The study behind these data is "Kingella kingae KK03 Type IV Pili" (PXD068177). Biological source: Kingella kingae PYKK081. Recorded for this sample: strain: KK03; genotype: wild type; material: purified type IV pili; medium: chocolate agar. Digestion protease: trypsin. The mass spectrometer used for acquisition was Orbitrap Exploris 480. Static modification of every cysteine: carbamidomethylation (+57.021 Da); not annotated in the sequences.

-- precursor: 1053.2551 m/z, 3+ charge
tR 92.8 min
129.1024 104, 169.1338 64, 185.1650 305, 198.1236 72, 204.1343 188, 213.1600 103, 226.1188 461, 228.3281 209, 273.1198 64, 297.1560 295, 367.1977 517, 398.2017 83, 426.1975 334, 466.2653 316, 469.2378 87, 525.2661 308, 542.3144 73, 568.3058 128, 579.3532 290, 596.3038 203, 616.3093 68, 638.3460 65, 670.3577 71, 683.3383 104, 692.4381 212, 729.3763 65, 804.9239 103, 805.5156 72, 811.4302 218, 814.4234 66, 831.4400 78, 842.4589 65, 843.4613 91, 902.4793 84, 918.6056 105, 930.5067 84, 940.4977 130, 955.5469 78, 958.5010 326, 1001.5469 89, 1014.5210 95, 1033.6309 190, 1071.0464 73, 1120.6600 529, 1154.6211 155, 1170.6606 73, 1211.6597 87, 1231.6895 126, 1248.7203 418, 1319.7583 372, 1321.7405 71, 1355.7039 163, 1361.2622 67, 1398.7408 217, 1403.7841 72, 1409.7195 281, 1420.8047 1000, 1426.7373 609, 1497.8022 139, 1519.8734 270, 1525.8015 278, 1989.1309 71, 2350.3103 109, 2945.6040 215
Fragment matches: 204.1343 is y2 +GK, 367.1977 is y3 +Y, 466.2653 is y4 +V, 579.3532 is y5 +L, 692.4381 is y6 +L, 805.5156 is y7 +L, 918.6056 is y8 +L, 1033.6309 is y9 +D, 1120.6600 is y10 +S, 1248.7203 is y11 +Q, 1319.7583 is y12 +A, 1420.8047 is y13 +T, 1519.8734 is y14 +V, 2350.3103 is y22, 2945.6040 is y28, 213.1600 is b2 +VI, 638.3460 is b6, 1170.6606 is b11, 129.1024 is y1-H2O, 1231.6895 is y11-NH3, 1403.7841 is y13-NH3, 811.4302 is b16-NH3^2, 1497.8022 is b29-NH3^2, 185.1650 is a2, 198.1236 is int(PQ-CO), 226.1188 is int(PQ), 273.1198 is int(SNA), 297.1560 is int(PQA), 398.2017 is int(PVSN), 426.1975 is int(PQAE), 469.2378 is int(PVSNA), 525.2661 is int(PQAEV), 568.3058 is int(PVSNAV), 596.3038 is int(PQAEVA)
Best match: VIPQAEVASKFPVSNAVTAQSDLLLLVYGK
Reliability: 99%
Share of listed intensity explained: 67%
Protein match: Tfp pilus assembly protein PilW (NCTC10529_01295, A0AAX2J5G7)
Species: Kingella kingae
Observed mass: 3156.743 Da
Stretches of unproven order: V1-I2, P3-E6, V7-A8, S9-F11, P12-A16, G29-K30